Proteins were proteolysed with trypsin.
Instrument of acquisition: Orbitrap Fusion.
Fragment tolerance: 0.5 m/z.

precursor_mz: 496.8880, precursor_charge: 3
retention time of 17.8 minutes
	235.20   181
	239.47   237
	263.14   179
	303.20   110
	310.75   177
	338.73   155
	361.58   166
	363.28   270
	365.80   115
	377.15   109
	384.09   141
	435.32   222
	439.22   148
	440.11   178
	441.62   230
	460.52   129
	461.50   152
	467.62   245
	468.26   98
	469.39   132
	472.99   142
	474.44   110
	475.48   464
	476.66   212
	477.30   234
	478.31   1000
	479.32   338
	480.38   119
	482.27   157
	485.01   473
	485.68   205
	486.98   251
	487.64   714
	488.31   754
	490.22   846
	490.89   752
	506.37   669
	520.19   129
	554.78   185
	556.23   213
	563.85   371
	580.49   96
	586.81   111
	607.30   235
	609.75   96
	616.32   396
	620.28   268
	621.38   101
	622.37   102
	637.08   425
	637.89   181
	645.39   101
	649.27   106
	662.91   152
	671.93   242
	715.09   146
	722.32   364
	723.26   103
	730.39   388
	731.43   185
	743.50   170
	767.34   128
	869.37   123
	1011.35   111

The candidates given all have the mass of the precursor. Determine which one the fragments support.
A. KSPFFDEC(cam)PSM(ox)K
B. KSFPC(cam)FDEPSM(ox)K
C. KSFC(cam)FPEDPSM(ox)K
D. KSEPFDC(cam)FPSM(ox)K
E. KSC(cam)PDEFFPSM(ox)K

Option B: KSFPC(cam)FDEPSM(ox)K.

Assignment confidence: 99%
Assignments: 310.75 is b5(2+), 361.58 is y6(2+), 363.28 is b3 or y3-18, 435.32 is y7(2+), 441.62 is b7(2+), 478.31 is y4, 479.32 is y4 M+1, 490.89 is p-18(3+), 506.37 is b8(2+), 554.78 is b9(2+) or y9-18(2+), 563.85 is y9(2+), 607.30 is y5, 620.28 is b5, 621.38 is b5 M+1, 637.08 is y10(2+), 662.91 is b11-18(2+), 671.93 is b11(2+) or y11-18(2+), 722.32 is y6, 723.26 is y6 M+1, 767.34 is b6, 869.37 is y7, 1011.35 is b8